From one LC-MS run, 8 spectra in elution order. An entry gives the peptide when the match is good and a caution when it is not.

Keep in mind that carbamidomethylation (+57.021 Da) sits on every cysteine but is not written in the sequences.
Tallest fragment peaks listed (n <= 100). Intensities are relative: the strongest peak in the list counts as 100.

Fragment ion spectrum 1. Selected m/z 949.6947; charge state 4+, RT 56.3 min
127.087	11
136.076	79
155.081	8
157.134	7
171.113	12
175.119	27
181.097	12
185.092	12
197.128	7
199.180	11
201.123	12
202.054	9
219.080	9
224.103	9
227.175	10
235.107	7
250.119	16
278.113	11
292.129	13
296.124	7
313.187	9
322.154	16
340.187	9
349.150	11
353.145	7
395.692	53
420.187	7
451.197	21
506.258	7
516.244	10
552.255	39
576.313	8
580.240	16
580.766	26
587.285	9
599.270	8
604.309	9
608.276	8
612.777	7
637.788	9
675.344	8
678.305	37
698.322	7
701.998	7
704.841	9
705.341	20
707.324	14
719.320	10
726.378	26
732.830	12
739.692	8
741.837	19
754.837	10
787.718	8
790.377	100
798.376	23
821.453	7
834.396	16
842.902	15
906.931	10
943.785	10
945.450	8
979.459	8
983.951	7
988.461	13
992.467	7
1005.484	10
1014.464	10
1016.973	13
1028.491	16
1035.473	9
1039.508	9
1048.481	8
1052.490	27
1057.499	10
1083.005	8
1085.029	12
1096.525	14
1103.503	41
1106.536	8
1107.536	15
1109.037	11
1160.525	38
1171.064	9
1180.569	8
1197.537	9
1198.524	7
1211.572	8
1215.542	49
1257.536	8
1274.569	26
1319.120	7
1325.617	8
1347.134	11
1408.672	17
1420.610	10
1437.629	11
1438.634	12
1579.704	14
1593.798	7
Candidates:
- AMTNLASHSTSNPTSIAQYGAIAAYNGPSEPLEEM[Oxidation]R | secure
Theoretical neutral mass: 3794.7516 Da
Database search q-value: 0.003
Protein: Aspartate aminotransferase (aspB, P53001)
Neutral mass: 3794.750 Da
Peaks accounted for: 175.119 -> y1 | 322.154 -> y2 | 451.197 -> y3 | 580.240 -> y4 | 790.377 -> y6 | 395.692 -> y6++ | 1103.503 -> y9 | 552.255 -> y9++ | 1160.525 -> y10 | 580.766 -> y10++ | 1274.569 -> y11 | 637.788 -> y11++ | 1437.629 -> y12 | 719.320 -> y12++ | 754.837 -> y13++ | 1579.704 -> y14 | 992.467 -> y18++ | 1014.464 -> b10 | 1215.542 -> b12 | 608.276 -> b12++ | 707.324 -> b14++ | 842.902 -> b17++ | 906.931 -> b18++ | 988.461 -> b19++ | 1016.973 -> b20++ | 1052.490 -> b21++ | 1109.037 -> b22++ | 1347.134 -> b27++ | 516.244 -> y4-CH4SO | 726.378 -> y6-CH4SO | 1039.508 -> y9-CH4SO | 1096.525 -> y10-CH4SO | 1257.536 -> y11-NH3 | 1420.610 -> y12-NH3 | 983.951 -> y18-NH3++ | 1083.005 -> y20-H2O++ | 1197.537 -> b12-H2O | 1198.524 -> b12-NH3 | 599.270 -> b12-H2O++ | 698.322 -> b14-H2O++ | 741.837 -> b15-H2O++ | 798.376 -> b16-H2O++ | 979.459 -> b19-H2O++ | 1171.064 -> b24-H2O++ | 127.087 -> GP-CO internal | 155.081 -> GP internal | 185.092 -> PS internal | 201.123 -> SI internal | 235.107 -> AY internal | 250.119 -> YN-CO internal | 278.113 -> YN internal | 292.129 -> QY internal | 313.187 -> IAQ internal | 340.187 -> EPL internal | 349.150 -> QYG internal | 420.187 -> AQYG internal | 136.076 -> immonium Y | 1438.634 -> y12 13C

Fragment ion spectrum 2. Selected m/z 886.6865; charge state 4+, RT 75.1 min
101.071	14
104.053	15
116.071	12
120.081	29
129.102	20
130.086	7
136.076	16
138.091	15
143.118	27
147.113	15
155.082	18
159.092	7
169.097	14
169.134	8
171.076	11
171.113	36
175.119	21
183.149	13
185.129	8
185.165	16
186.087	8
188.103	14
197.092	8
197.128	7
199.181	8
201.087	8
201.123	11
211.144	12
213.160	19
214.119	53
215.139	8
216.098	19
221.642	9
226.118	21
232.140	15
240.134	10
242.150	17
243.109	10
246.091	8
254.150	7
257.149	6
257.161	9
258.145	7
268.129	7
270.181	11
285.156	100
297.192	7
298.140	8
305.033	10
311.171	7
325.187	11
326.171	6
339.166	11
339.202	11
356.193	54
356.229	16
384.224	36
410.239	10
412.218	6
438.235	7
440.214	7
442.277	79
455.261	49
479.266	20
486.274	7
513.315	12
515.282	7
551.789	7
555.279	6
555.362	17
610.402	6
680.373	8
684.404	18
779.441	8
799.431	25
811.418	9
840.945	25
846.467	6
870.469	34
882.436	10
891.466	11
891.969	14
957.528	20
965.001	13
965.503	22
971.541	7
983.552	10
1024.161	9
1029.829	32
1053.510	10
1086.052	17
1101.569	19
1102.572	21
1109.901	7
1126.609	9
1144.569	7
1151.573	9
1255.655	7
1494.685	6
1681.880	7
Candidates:
- VNAVAPGAVDTNM[Oxidation]MNQFTPAEKEEIADEIPIGR | favoured
- VNAVAPGAVDTNMM[Oxidation]NQFTPAEKEEIADEIPIGR | outside chance
The peaks do not settle the modification site.
Protein: Uncharacterized oxidoreductase YmfI (ymfI, O31767)
Neutral mass: 3542.717 Da
Peaks accounted for (best match): 175.119 -> y1 | 232.140 -> y2 | 442.277 -> y4 | 221.642 -> y4++ | 555.362 -> y5 | 684.404 -> y6 | 799.431 -> y7 | 870.469 -> y8 | 983.552 -> y9 | 1144.569 -> y20++ | 214.119 -> b2 | 285.156 -> b3 | 384.224 -> b4 | 455.261 -> b5 | 680.373 -> b8 | 779.441 -> b9 | 197.092 -> b2-NH3 | 268.129 -> b3-NH3 | 438.235 -> b5-NH3 | 257.161 -> a3 | 356.229 -> a4 | 226.118 -> APG internal | 242.150 -> AVA internal | 298.140 -> PAE internal | 325.187 -> VAPG internal | 339.202 -> AVAP internal | 356.193 -> NAVA internal | 440.214 -> PGAVD internal | 555.279 -> PAEKE internal | 101.071 -> immonium Q | 104.053 -> immonium M | 120.081 -> immonium F

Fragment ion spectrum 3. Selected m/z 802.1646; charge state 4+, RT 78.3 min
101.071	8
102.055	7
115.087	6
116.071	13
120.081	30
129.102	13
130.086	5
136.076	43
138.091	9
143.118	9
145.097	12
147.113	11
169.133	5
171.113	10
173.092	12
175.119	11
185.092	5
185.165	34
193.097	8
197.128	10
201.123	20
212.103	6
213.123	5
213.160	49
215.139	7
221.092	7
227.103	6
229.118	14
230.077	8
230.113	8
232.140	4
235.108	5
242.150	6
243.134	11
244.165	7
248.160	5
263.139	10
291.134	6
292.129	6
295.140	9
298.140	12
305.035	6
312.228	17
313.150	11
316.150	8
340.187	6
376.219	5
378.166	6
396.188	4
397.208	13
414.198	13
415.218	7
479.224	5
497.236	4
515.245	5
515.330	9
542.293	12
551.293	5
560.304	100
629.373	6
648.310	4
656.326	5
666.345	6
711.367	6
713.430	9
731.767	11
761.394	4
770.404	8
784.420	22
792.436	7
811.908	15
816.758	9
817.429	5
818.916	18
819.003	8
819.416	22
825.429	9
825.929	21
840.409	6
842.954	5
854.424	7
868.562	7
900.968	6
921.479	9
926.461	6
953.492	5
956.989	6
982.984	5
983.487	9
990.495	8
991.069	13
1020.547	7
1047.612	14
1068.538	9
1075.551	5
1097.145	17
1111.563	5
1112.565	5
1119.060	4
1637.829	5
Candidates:
- DLSVIETPPENRFPVQTYVVEYNGALVR | probable
Theoretical neutral mass: 3204.6455 Da
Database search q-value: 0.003
Protein: Transcription-repair-coupling factor (mfd, P37474)
Neutral mass: 3204.629 Da
Peaks accounted for: 175.119 -> y1 | 515.330 -> y5 | 629.373 -> y6 | 792.436 -> y7 | 921.479 -> y8 | 1020.547 -> y9 | 816.758 -> y21+++ | 229.118 -> b2 | 316.150 -> b3 | 415.218 -> b4 | 1119.060 -> y19-NH3++ | 298.140 -> b3-H2O | 397.208 -> b4-H2O | 953.492 -> b17-H2O++ | 201.123 -> a2 | 242.150 -> GAL internal | 101.071 -> immonium Q | 102.055 -> immonium E | 120.081 -> immonium F | 136.076 -> immonium Y

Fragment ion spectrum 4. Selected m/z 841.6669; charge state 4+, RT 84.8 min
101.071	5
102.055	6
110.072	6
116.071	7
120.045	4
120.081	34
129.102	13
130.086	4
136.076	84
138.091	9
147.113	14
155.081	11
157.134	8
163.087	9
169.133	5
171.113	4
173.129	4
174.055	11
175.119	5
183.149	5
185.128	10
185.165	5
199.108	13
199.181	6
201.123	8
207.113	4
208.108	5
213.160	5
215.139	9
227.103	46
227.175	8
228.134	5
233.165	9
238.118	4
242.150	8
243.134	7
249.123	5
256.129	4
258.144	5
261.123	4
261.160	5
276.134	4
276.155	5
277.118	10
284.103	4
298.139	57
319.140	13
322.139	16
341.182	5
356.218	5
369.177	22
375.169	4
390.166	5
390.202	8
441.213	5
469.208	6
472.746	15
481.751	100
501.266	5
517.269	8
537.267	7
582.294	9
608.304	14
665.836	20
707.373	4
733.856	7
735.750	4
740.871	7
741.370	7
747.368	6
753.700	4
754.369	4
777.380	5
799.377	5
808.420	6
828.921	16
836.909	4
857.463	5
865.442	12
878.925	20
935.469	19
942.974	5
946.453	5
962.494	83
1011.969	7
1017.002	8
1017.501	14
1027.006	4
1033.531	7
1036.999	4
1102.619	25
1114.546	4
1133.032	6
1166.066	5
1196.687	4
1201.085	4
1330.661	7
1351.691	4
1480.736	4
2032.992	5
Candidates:
- TGYFLLEDGNKIEFELYPEAAPGTVANFEK via the M+1 peak | probable
Theoretical neutral mass: 3361.6394 Da
Neutral mass: 3362.638 Da (M+1 peak)
Peaks accounted for: 147.113 -> y1 | 276.155 -> y2 | 537.267 -> y4 | 608.304 -> y5 | 707.373 -> y6 | 808.420 -> y7 | 865.442 -> y8 | 962.494 -> y9 | 481.751 -> y9++ | 1033.531 -> y10 | 517.269 -> y10++ | 1330.661 -> y13 | 665.836 -> y13++ | 747.368 -> y14++ | 322.139 -> b3 | 469.208 -> b4 | 582.294 -> b5 | 1351.691 -> b12 | 1480.736 -> b13 | 740.871 -> b13++ | 878.925 -> b15++ | 935.469 -> b16++ | 2032.992 -> b17 | 1017.002 -> b17++ | 1201.085 -> b21++ | 129.102 -> y1-H2O | 130.086 -> y1-NH3 | 258.144 -> y2-H2O | 472.746 -> y9-H2O++ | 441.213 -> a4 | 836.909 -> precursor-H2O++++ | 155.081 -> PG internal | 171.113 -> VA internal | 173.129 -> TV-CO internal | 199.108 -> PE-CO internal | 199.181 -> LL-CO internal | 201.123 -> TV internal | 215.139 -> LE-CO internal | 227.103 -> PE internal | 227.175 -> LL internal | 233.165 -> FL-CO internal | 238.118 -> PGT-H2O internal | 243.134 -> LE internal | 249.123 -> EF-CO internal | 256.129 -> PGT internal | 261.123 -> YP internal | 261.160 -> FL internal | 277.118 -> EF internal | 298.139 -> PEA internal | 356.218 -> LLE internal | 369.177 -> PEAA internal | 390.166 -> YPE internal | 390.202 -> IEF internal | 102.055 -> immonium E | 120.081 -> immonium F | 136.076 -> immonium Y | 741.370 -> b13++ 13C | 1017.501 -> b17++ 13C

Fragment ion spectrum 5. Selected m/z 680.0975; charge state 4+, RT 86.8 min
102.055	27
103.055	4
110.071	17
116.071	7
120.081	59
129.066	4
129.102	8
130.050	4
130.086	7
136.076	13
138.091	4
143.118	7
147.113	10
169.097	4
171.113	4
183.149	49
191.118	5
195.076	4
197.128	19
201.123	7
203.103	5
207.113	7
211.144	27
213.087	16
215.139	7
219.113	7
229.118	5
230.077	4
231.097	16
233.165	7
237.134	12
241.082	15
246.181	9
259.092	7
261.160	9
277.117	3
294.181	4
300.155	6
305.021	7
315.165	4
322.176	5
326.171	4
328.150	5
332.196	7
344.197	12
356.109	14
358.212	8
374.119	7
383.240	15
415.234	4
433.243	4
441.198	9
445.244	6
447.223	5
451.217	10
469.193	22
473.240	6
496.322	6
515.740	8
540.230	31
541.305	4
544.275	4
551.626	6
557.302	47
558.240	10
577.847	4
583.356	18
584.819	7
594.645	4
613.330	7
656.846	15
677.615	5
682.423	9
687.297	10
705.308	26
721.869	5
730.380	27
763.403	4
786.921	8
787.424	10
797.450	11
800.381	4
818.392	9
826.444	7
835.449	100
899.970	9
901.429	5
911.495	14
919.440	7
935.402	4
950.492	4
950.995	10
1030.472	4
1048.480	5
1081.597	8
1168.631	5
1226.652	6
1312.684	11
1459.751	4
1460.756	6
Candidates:
- EEDLAFLTEPIFSGSGLNDVSIHVK | secure
Theoretical neutral mass: 2716.3596 Da
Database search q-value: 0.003
Protein: Surfactin synthase subunit 1 (srfAA, P27206)
Neutral mass: 2716.361 Da
Peaks accounted for: 147.113 -> y1 | 246.181 -> y2 | 383.240 -> y3 | 496.322 -> y4 | 583.356 -> y5 | 682.423 -> y6 | 797.450 -> y7 | 911.495 -> y8 | 1081.597 -> y10 | 541.305 -> y10++ | 1168.631 -> y11 | 584.819 -> y11++ | 613.330 -> y12++ | 1312.684 -> y13 | 656.846 -> y13++ | 1459.751 -> y14 | 730.380 -> y14++ | 786.921 -> y15++ | 835.449 -> y16++ | 557.302 -> y16+++ | 899.970 -> y17++ | 950.492 -> y18++ | 259.092 -> b2 | 374.119 -> b3 | 558.240 -> b5 | 705.308 -> b6 | 818.392 -> b7 | 919.440 -> b8 | 1048.480 -> b9 | 129.102 -> y1-H2O | 130.086 -> y1-NH3 | 721.869 -> y14-NH3++ | 826.444 -> y16-H2O++ | 241.082 -> b2-H2O | 356.109 -> b3-H2O | 469.193 -> b4-H2O | 540.230 -> b5-H2O | 687.297 -> b6-H2O | 800.381 -> b7-H2O | 901.429 -> b8-H2O | 1030.472 -> b9-H2O | 102.055 -> a1 | 231.097 -> a2 | 143.118 -> GL-CO internal | 171.113 -> GL internal | 183.149 -> PI-CO internal | 191.118 -> AF-CO internal | 197.128 -> LT-H2O internal | 201.123 -> SI internal | 211.144 -> PI internal | 215.139 -> LT internal | 219.113 -> AF internal | 229.118 -> DL internal | 230.077 -> ND internal | 233.165 -> FL-CO internal | 237.134 -> HV internal | 261.160 -> FL internal | 300.155 -> DLA internal | 315.165 -> GSGL internal | 328.150 -> TEP internal | 332.196 -> LAF internal | 358.212 -> PIF internal | 433.243 -> AFLT internal | 445.244 -> PIFS internal | 447.223 -> DLAF internal | 110.071 -> immonium H | 120.081 -> immonium F | 787.424 -> y15++ 13C | 1460.756 -> y14 13C

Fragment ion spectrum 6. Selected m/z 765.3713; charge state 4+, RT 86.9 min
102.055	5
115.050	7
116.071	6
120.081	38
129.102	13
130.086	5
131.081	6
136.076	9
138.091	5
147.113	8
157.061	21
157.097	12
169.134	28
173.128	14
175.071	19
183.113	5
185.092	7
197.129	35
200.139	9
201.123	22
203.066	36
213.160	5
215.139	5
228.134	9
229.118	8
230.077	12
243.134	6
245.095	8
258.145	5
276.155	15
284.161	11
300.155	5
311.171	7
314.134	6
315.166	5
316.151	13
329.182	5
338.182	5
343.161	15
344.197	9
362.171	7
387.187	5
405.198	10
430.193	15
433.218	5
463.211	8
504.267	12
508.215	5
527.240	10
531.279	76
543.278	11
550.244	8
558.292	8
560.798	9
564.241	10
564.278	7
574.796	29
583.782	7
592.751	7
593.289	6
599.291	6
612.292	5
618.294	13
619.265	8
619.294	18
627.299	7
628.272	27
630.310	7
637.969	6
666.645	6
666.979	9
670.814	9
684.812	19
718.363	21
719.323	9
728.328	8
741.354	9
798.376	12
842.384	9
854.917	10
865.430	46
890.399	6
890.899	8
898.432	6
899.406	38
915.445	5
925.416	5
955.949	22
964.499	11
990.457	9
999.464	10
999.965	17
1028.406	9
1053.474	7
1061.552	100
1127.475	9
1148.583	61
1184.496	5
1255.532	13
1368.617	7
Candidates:
- SDPTDGHGGFGVGALSLDNISPVFVDVEEK | secure
Theoretical neutral mass: 3057.4567 Da
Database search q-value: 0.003
Protein: Uncharacterized protein YwhD (ywhD, P70996)
Neutral mass: 3057.456 Da
Peaks accounted for: 147.113 -> y1 | 276.155 -> y2 | 405.198 -> y3 | 504.267 -> y4 | 619.294 -> y5 | 718.363 -> y6 | 865.430 -> y7 | 433.218 -> y7++ | 964.499 -> y8 | 1061.552 -> y9 | 531.279 -> y9++ | 1148.583 -> y10 | 574.796 -> y10++ | 203.066 -> b2 | 1028.406 -> b11 | 1127.475 -> b12 | 564.241 -> b12++ | 1184.496 -> b13 | 592.751 -> b13++ | 1255.532 -> b14 | 628.272 -> b14++ | 1368.617 -> b15 | 684.812 -> b15++ | 728.328 -> b16++ | 842.384 -> b18++ | 899.406 -> b19++ | 955.949 -> b20++ | 999.464 -> b21++ | 129.102 -> y1-H2O | 130.086 -> y1-NH3 | 258.145 -> y2-H2O | 387.187 -> y3-H2O | 619.265 -> b14-H2O++ | 719.323 -> b16-H2O++ | 890.399 -> b19-H2O++ | 890.899 -> b19-NH3++ | 990.457 -> b21-H2O++ | 175.071 -> a2 | 115.050 -> GG internal | 157.097 -> GV internal | 169.134 -> PV-CO internal | 173.128 -> LS-CO internal | 183.113 -> LS-H2O internal | 185.092 -> SP internal | 197.129 -> PV internal | 200.139 -> NI-CO internal | 201.123 -> LS internal | 228.134 -> NI internal | 229.118 -> LD internal | 230.077 -> DN internal | 284.161 -> SPV internal | 314.134 -> DPT internal | 315.166 -> NIS internal | 316.151 -> SLD internal | 329.182 -> GALS internal | 343.161 -> LDN internal | 344.197 -> PVF internal | 362.171 -> FVD internal | 430.193 -> SLDN internal | 508.215 -> PTDGH internal | 558.292 -> PVFVD internal | 102.055 -> immonium E | 120.081 -> immonium F | 999.965 -> b21++ 13C

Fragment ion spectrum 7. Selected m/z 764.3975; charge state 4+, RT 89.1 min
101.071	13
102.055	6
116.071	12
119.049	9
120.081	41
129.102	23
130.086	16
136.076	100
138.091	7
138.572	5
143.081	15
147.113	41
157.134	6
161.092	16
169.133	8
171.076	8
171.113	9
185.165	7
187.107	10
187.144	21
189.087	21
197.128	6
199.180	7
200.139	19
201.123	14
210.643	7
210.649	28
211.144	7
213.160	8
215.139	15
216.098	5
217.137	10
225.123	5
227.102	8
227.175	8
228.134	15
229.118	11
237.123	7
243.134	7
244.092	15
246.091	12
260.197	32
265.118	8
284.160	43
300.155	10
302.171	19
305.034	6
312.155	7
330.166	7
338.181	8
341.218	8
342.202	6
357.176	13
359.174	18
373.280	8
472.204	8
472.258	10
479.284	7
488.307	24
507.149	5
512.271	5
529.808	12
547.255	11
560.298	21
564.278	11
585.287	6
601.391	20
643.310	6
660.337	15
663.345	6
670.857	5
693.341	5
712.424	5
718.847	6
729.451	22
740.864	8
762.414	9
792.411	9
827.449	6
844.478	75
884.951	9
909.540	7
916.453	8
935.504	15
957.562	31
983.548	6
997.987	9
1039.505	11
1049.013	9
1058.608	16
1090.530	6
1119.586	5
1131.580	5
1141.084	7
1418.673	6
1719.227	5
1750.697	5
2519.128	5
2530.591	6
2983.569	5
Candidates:
- STLMNIIGCLDRP[Oxidation]TSGTYTLDQIDILK | secure
Theoretical neutral mass: 3053.5413 Da
Protein: Uncharacterized ABC transporter ATP-binding protein YvrO (yvrO, O34979)
Neutral mass: 3053.561 Da
Peaks accounted for: 147.113 -> y1 | 260.197 -> y2 | 373.280 -> y3 | 187.144 -> y3++ | 488.307 -> y4 | 601.391 -> y5 | 729.451 -> y6 | 844.478 -> y7 | 957.562 -> y8 | 479.284 -> y8++ | 1058.608 -> y9 | 529.808 -> y9++ | 189.087 -> b2 | 302.171 -> b3 | 547.255 -> b5 | 660.337 -> b6 | 129.102 -> y1-H2O | 130.086 -> y1-NH3 | 712.424 -> y6-NH3 | 827.449 -> y7-NH3 | 171.076 -> b2-H2O | 284.160 -> b3-H2O | 643.310 -> b6-NH3 | 161.092 -> a2 | 171.113 -> IG internal | 197.128 -> TL-H2O internal | 199.180 -> II-CO internal | 200.139 -> NI-CO internal | 201.123 -> LD-CO internal | 215.139 -> TL internal | 216.098 -> DQ-CO internal | 227.175 -> II internal | 228.134 -> NI internal | 229.118 -> LD internal | 237.123 -> TY-CO internal | 244.092 -> DQ internal | 246.091 -> MN internal | 265.118 -> TY internal | 312.155 -> TLD-H2O internal | 330.166 -> TLD internal | 341.218 -> NII internal | 342.202 -> IDI internal | 357.176 -> LDQ internal | 359.174 -> LMN internal | 472.204 -> DQID internal | 472.258 -> LMNI internal | 101.071 -> immonium Q | 136.076 -> immonium Y

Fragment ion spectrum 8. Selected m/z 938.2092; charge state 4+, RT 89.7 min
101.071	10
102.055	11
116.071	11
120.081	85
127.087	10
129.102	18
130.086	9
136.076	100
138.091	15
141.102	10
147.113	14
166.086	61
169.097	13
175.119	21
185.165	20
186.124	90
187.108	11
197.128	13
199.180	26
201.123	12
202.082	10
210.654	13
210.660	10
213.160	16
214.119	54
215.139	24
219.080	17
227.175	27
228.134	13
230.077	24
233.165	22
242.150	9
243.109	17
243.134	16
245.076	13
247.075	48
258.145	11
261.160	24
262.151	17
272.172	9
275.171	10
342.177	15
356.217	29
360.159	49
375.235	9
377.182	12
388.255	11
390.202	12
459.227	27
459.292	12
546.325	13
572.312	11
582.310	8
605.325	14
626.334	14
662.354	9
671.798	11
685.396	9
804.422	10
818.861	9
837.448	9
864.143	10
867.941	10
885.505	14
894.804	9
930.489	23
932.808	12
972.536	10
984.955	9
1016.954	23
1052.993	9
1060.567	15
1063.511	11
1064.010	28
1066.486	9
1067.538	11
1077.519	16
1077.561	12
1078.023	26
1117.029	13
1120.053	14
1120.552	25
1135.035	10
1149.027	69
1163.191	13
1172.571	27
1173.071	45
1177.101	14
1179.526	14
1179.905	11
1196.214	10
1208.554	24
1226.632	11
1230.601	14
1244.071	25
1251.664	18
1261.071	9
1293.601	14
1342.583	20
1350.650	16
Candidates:
- NVYGMTALTVIVAM[Oxidation]DPNNSWNHQVFPIDTDTIR via the M+1 peak | probable
Theoretical neutral mass: 3747.8025 Da
Neutral mass: 3748.808 Da (M+1 peak)
Peaks accounted for: 175.119 -> y1 | 605.325 -> y5 | 930.489 -> y8 | 1077.561 -> y9 | 1077.519 -> y18++ | 1135.035 -> y19++ | 1208.554 -> y20++ | 1244.071 -> y21++ | 1293.601 -> y22++ | 214.119 -> b2 | 377.182 -> b3 | 360.159 -> b3-NH3 | 186.124 -> a2 | 101.071 -> immonium Q | 120.081 -> immonium F | 136.076 -> immonium Y | 1078.023 -> y18++ 13C

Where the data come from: Organism: Bacillus subtilis subsp. subtilis str. 168. Whole-cell crosslinking mass spectrometry maps protein-protein interactions in Bacillus subtilis. Cells were crosslinked in suspension with the cleavable crosslinker DSSO, lysed, and this dataset covers the cell debris (insoluble) proteome, digested, enriched and fractionated by strong cation exchange and peptide size exclusion chromatography. Interactions were used to validate AlphaFold-Multimer structural models. In-cell DSSO crosslinking, lysis, insoluble debris fraction, tryptic digestion, SCX enrichment/fractionation then peptide SEC; LC-MS/MS on Q Exactive HF with Ultimate 3000 UHPLC. Sample conditions: strain: 168; material: cell debris (insoluble fraction); treatment: in-cell crosslinking with DSSO; fraction: SCX 1, SEC 6. Protein digestion was performed with trypsin. Run on Q Exactive HF.